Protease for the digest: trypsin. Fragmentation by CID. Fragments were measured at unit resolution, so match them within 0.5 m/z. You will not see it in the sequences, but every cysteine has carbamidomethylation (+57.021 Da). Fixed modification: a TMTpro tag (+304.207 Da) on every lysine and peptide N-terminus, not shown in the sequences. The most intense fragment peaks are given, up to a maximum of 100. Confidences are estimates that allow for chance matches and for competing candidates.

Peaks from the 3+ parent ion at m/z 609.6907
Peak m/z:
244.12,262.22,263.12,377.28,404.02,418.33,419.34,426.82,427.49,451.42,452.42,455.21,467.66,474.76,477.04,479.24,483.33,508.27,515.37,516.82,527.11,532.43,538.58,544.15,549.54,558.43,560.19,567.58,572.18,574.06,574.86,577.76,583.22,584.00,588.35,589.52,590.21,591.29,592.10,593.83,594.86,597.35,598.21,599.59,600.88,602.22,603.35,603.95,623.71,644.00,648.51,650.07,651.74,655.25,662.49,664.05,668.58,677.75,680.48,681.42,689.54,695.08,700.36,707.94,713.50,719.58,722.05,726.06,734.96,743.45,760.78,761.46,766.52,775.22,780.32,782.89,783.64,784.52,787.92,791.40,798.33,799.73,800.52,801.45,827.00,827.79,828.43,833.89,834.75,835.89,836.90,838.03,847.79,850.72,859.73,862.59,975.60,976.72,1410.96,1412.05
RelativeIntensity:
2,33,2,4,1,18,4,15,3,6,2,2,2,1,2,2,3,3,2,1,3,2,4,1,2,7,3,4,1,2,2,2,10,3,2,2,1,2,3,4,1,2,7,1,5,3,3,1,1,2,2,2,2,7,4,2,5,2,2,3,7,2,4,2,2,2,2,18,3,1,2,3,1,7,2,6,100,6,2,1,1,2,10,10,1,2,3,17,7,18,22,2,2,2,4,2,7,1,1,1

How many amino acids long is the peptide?
It has 11 residues.

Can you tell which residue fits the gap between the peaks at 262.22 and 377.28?
The observed gap, 115.06, agrees with the residue mass of aspartate (D), 115.03.

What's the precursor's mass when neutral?
Evaluating 3 × (m/z − 1.00728) gives 1826.050 Da.

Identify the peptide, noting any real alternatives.
KDLSLGLDDSR
ID confidence: 99%
Close rivals: nothing close

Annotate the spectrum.
262.22,y(2)
377.28,y(3)
426.82,b(2)(2+)
483.33,b(3)(2+)
527.11,b(4)(2+)
583.22,b(5)(2+)
662.49,y(6)
668.58,b(7)(2+)
726.06,b(8)(2+)
783.64,b(9)(2+)
975.60,y(9)
976.72,y(9) iso1

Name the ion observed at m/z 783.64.
The peak at m/z 783.64 is the ion b(9)(2+), which here means the first 9 residues (KDLSLGLDD), charge 2+.

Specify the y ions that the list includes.
y2, y3, y6 and y9.

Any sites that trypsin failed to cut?
1: after K1.

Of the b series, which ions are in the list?
b2, b3, b4, b5, b7, b8 and b9.